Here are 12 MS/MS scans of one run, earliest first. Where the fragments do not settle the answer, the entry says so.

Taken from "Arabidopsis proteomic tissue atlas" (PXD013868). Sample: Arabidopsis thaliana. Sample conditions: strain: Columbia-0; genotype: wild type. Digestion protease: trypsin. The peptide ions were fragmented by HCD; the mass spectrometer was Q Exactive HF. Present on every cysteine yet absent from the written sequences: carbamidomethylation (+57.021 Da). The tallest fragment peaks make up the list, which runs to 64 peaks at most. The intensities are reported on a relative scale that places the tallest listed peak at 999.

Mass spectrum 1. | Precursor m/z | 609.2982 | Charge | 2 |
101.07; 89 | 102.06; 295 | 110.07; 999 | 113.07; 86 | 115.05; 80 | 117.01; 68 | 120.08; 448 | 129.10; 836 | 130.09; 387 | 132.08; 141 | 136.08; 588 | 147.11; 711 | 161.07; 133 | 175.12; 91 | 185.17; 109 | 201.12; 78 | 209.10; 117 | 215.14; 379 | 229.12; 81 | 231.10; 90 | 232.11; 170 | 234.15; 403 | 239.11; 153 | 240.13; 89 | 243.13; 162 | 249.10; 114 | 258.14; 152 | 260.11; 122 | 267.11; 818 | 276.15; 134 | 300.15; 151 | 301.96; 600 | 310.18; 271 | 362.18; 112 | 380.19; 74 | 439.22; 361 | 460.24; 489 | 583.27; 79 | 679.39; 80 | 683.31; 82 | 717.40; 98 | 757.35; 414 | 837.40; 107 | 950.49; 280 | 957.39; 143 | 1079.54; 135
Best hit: HELFTEPESK selected as M+1
How sure: confident
Also possible: none found
Peak annotations:
102.06  immonium E
110.07  immonium H
120.08  immonium F
129.10  y1-18
130.09  y1-17
147.11  y1
215.14  EL-28 internal
231.10  TE internal
234.15  y2
239.11  a2
243.13  EL internal
249.10  b2-18
267.11  b2
362.18  b3-18
380.19  b3
460.24  y4
757.35  b6
837.40  y7
950.49  y8

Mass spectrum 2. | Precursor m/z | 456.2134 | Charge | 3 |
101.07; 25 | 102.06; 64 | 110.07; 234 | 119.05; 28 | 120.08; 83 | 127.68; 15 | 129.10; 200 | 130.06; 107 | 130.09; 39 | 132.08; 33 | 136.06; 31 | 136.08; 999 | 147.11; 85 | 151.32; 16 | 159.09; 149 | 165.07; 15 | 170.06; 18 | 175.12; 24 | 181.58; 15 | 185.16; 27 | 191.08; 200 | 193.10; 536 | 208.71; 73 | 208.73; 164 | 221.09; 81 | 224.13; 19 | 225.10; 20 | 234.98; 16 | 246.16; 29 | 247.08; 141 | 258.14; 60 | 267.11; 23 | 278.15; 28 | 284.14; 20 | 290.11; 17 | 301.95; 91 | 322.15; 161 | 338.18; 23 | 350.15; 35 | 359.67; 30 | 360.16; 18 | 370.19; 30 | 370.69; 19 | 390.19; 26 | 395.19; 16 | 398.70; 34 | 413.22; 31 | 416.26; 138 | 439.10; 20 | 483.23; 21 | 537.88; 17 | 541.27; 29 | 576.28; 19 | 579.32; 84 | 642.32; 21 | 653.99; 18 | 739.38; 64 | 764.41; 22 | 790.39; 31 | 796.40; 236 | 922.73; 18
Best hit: GYYWGPTQHEK selected as M+1
How sure: confident
Also possible: none found
Peak annotations:
101.07  immonium Q
102.06  immonium E
110.07  immonium H
129.10  y1-18
130.09  y1-17
136.08  immonium Y
147.11  y1
159.09  immonium W
193.10  a2
221.09  b2
258.14  y2-18
267.11  HE internal
322.15  YW-28 internal
350.15  YW internal
370.19  y6^2
390.19  y7-17^2
398.70  y7^2
413.22  y3
483.23  y8-17^2
541.27  y4
642.32  y5
739.38  y6
796.40  y7

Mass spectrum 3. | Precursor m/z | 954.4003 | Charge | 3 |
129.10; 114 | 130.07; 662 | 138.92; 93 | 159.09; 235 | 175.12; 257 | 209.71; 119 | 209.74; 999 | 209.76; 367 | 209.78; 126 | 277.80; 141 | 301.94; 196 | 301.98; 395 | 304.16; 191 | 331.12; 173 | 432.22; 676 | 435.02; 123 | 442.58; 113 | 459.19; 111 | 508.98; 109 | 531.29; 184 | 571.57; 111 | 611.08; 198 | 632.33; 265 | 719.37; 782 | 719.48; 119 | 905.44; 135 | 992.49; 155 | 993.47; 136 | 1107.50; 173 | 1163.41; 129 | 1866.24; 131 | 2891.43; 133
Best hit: SSSSQSSDNNGEVGGSSDADSWSTVQER selected as M+1
How sure: likely
Also possible: SSSSQSSDNN(+0.98)GEVGGSSDADSWSTVQER, unlikely
Peak annotations (best match):
159.09  immonium W
175.12  y1
304.16  y2
331.12  b4-18
432.22  y3
459.19  b5-18
531.29  y4
632.33  y5
719.37  y6
905.44  y7
992.49  y8
1107.50  y9
1163.41  b12-17

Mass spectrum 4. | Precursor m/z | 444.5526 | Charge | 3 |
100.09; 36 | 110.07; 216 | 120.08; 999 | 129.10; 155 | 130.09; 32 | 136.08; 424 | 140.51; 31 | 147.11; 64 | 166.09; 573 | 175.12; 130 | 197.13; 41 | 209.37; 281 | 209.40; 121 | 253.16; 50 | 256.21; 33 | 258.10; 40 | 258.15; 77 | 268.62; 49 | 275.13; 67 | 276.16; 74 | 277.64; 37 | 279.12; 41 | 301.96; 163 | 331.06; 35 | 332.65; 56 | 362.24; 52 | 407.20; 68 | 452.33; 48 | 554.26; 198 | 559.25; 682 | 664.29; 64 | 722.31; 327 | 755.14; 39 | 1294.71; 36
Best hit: HHFNQLFMEK selected as M+1
How sure: confident
Also possible: none found
Peak annotations:
110.07  immonium H
120.08  immonium F
129.10  y1-18
130.09  y1-17
147.11  y1
258.15  y2-18
268.62  b4^2
275.13  b2
276.16  y2
277.64  y4^2
332.65  b5^2
407.20  y3
554.26  y4
664.29  b5

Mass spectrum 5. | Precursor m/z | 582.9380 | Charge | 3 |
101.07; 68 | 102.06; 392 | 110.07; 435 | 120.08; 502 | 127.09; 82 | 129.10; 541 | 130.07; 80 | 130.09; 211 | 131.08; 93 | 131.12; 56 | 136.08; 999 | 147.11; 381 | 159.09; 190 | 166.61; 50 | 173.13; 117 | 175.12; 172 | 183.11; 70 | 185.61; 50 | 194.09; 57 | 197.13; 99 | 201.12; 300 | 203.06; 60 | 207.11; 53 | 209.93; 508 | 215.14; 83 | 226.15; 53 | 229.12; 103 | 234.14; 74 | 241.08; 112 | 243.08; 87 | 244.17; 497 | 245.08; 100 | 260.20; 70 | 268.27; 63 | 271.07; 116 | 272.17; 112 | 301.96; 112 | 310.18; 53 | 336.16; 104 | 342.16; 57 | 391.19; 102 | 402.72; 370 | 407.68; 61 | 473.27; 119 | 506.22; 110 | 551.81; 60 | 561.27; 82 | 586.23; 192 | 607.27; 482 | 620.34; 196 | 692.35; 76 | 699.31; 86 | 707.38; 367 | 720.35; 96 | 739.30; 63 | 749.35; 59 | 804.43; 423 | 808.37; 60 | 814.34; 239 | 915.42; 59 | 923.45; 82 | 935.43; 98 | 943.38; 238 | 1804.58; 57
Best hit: FGHN(+0.98)EIDEPSFTQPK
How sure: probable
Also possible: none found
Peak annotations:
101.07  immonium Q
102.06  immonium E
110.07  immonium H
120.08  immonium F
129.10  y1-18
130.09  y1-17
147.11  y1
226.15  y2-18
244.17  y2
342.16  b3
402.72  y7^2
407.68  b7^2
473.27  y4
561.27  PSFTQ internal
586.23  b5
620.34  y5
699.31  b6
707.38  y6
804.43  y7
814.34  b7
943.38  b8

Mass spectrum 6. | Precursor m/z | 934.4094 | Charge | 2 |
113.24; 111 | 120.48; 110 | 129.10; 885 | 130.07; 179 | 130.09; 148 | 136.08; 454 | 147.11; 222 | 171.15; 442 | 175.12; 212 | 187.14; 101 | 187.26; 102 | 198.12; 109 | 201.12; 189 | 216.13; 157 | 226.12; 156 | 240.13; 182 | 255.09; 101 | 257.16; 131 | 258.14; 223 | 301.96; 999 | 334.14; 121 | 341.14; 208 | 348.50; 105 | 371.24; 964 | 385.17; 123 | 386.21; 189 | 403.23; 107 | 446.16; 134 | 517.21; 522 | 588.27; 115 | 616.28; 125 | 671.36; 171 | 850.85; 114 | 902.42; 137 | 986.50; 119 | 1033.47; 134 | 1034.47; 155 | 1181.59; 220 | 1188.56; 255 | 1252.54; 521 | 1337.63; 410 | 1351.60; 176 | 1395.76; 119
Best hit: N(+0.98)GLCAVGFM(+15.99)DDHYPVR
How sure: likely
Also possible: none found
Peak annotations:
136.08  immonium Y
175.12  y1
257.16  y2-17
258.14  a3
371.24  y3
446.16  b4
517.21  b5
616.28  b6
671.36  y5
1252.54  y10
1351.60  y11

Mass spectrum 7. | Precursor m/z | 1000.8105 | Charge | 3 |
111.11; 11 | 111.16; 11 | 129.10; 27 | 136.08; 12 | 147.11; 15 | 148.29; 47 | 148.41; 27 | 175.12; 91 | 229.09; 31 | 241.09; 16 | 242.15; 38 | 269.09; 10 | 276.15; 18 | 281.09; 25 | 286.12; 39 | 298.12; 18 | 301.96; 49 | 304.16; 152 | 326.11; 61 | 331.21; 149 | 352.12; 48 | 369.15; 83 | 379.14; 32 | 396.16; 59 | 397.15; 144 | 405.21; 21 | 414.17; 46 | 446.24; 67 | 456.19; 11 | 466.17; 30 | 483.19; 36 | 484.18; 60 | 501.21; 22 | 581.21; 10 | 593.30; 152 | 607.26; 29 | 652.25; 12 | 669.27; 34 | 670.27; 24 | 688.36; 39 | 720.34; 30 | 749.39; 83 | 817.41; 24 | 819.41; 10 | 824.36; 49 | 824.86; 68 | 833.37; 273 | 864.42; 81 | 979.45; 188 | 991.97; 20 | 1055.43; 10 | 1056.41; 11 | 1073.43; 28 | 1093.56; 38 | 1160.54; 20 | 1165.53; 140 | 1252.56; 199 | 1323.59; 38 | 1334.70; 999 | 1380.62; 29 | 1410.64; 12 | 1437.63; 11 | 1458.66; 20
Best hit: NQGNEEATRKFAEINNAYEVLSDEEK selected as M+2
How sure: probable
Also possible: none found
Peak annotations:
129.10  y1-18
136.08  immonium Y
147.11  y1
276.15  y2
396.16  b4-18
397.15  b4-17
414.17  b4
607.26  y5
720.34  y6
819.41  y7
1165.53  y10-17
1410.64  y12
1458.66  b13-17

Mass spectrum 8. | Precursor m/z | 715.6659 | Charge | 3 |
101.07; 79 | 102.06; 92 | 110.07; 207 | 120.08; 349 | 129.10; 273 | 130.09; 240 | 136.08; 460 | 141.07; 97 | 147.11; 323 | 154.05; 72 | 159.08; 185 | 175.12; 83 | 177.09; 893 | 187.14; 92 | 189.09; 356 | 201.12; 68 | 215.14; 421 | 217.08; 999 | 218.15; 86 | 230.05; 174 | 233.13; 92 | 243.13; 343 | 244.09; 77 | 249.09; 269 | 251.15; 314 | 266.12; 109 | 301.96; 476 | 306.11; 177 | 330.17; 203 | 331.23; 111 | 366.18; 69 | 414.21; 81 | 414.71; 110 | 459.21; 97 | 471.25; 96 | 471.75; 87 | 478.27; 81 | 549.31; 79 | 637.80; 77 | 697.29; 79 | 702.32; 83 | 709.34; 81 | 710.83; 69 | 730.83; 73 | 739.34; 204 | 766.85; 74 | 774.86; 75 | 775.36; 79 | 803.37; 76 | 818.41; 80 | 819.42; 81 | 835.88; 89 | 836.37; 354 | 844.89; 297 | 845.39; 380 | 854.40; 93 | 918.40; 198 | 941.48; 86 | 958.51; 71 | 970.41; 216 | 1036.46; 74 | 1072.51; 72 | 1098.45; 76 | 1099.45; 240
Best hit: QHSLLHEIMSDEGAGTM(+15.99)ITG selected as M+2
How sure: probable
Also possible: none found
Peak annotations:
101.07  a1
102.06  immonium E
110.07  immonium H
159.08  y2-18
177.09  y2
249.09  b2-17
266.12  b2
306.11  GTM(+15.99) internal
414.21  b7-18^2
414.71  b7-17^2
637.80  b11-17^2
702.32  b12-17^2
710.83  b12^2
730.83  b13-17^2
739.34  b13^2
774.86  b14^2
775.36  b14^2+i
803.37  b15^2
844.89  b16-18^2
845.39  b16-18^2+i
918.40  b17-18^2
941.48  b8-17
958.51  b8
1072.51  b9-17

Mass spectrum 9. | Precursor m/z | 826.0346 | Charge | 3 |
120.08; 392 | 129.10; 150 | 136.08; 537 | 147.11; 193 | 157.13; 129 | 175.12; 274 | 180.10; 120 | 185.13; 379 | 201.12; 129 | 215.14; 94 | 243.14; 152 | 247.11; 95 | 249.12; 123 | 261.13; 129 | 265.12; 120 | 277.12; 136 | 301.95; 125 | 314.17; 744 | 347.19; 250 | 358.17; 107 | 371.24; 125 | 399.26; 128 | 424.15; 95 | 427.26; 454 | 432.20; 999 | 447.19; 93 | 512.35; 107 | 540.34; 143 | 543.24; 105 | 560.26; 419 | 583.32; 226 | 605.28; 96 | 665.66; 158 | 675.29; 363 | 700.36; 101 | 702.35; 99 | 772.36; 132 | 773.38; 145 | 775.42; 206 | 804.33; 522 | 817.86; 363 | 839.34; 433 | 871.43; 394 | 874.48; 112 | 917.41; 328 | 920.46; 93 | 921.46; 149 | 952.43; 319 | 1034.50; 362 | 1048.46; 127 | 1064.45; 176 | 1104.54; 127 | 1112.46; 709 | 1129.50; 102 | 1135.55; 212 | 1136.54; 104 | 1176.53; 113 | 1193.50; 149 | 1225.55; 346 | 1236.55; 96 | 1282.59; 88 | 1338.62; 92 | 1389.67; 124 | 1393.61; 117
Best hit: GDRIENSVYTFEM(+15.99)LEDQPCR selected as M+1
How sure: confident
Also possible: none found
Peak annotations:
120.08  immonium F
136.08  immonium Y
175.12  y1
424.15  FEM(+15.99) internal
432.20  y3
543.24  y4-17
560.26  y4
675.29  y5
772.36  b7
804.33  y6
871.43  b8
917.41  y7
1034.50  b9
1064.45  y8
1135.55  b10
1193.50  y9
1282.59  b11

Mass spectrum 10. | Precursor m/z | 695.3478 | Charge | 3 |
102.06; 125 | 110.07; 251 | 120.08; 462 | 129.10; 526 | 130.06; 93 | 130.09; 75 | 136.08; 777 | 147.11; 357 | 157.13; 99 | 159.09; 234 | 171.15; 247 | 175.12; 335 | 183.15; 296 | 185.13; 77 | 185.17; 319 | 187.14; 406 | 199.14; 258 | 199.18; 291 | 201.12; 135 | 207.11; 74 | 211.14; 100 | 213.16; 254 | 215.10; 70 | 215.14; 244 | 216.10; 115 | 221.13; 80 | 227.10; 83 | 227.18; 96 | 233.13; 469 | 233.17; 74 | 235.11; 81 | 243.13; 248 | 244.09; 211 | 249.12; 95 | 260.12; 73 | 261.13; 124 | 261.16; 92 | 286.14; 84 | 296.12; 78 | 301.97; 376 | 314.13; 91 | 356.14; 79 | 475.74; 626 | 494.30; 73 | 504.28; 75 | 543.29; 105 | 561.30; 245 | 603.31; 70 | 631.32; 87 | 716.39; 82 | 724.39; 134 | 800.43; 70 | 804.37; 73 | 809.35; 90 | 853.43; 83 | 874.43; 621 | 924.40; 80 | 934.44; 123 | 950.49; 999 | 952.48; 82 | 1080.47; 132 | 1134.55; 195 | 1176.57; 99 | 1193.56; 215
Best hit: KW(+3.99)EIPSEPYPEETSLFK
How sure: possible
Also possible: none found
Peak annotations:
102.06  immonium E
120.08  immonium F
129.10  y1-18
130.09  y1-17
136.08  immonium Y
147.11  y1
159.09  immonium W
183.15  IP-28 internal
201.12  SL internal
211.14  IP internal
215.14  EI-28 internal
216.10  b3-17^2
227.10  EP internal
233.13  PY-28 internal
243.13  EI internal
261.13  PY internal
296.12  PSE-18 internal
314.13  PSE internal
356.14  PEE internal
475.74  y8^2
494.30  y4
543.29  b4-18
561.30  b4
724.39  y6
853.43  y7
874.43  b7
950.49  y8
1134.55  b9

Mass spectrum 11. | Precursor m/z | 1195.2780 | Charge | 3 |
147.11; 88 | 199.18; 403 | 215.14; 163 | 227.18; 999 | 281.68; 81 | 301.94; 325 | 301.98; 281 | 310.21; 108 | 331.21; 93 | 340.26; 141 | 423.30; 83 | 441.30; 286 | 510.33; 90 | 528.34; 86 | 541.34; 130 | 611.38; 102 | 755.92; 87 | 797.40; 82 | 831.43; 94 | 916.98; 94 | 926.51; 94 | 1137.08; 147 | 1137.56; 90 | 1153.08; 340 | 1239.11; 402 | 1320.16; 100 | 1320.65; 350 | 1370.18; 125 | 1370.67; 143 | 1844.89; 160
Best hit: ILLTSTSEVYGDPLIHPQPESYW(+31.99)GNVNPIGVR
How sure: unlikely
Also possible: none found
Peak annotations:
199.18  a2
215.14  LT internal
227.18  b2
331.21  y3
340.26  b3
423.30  b4-18
441.30  b4
510.33  b5-18
528.34  b5
541.34  y5
611.38  b6-18
926.51  b9-18
1153.08  y20^2
1239.11  y22^2
1320.65  y23^2
1370.18  y24^2
1844.89  y16

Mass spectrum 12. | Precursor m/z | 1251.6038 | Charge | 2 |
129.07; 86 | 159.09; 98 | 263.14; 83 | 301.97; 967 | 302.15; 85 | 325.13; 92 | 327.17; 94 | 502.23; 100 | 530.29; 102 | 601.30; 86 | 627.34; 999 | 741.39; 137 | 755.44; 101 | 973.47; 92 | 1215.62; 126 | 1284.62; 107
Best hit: LADAMVTW(+15.99)IEAWDELNPPAASGK selected as M+1
How sure: likely
Also possible: LADAM(+15.99)VTWIEAWDELNPPAASGK selected as M+1, unlikely; LADAMVTWIEAW(+15.99)DELNPPAASGK selected as M+1, unlikely
Peak annotations (best match):
159.09  immonium W
302.15  AMV internal
502.23  b5
530.29  y6
601.30  b6
627.34  y7
741.39  y8
1284.62  y12